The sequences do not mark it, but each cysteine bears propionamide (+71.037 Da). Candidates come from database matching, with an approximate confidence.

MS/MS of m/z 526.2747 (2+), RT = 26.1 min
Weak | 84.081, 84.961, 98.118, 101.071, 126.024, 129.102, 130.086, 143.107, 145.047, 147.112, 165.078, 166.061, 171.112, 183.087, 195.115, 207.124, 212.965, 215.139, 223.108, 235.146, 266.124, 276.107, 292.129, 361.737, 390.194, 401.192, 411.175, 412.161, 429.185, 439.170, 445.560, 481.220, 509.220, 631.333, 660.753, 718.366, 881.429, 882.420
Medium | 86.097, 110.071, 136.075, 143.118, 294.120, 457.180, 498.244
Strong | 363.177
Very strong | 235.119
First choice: AVYSLQNEK
Confidence in the match: 99%
Also possible: none in contention
Elemental formula: C46H74N12O16
Monoisotopic mass: 1050.5346 Da
Error: +0.3 ppm
Share of listed intensity explained: 25%
Backbone bonds with an ion: 5 of 8
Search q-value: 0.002
Protein: Phospholipid scramblase (PLSCR4, A2VE63)
Organism: Bos taurus
Measured neutral mass: 1050.535 Da
Stretches of unproven order: A1-V2, L5-Q6, N7-E8
Annotated peaks: 84.081 [imm K-NH3], 86.097 [imm L/I], 101.071 [imm Q], 129.102 [y1-H2O], 130.086 [y1-NH3], 136.075 [imm Y], 143.118 [a2], 147.112 [y1], 171.112 [b2], 390.194 [y3], 631.333 [y5], 718.366 [y6], 881.429 [y7]

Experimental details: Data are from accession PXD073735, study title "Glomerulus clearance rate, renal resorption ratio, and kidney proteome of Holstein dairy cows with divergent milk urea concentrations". Sample source (organism): Bos taurus. Conditions of this sample: strain: German Holstein; material: kidney cortex and medulla; medium: total mixed ration, 15% crude protein. For digestion, trypsin was used. The instrument was Q Exactive HF.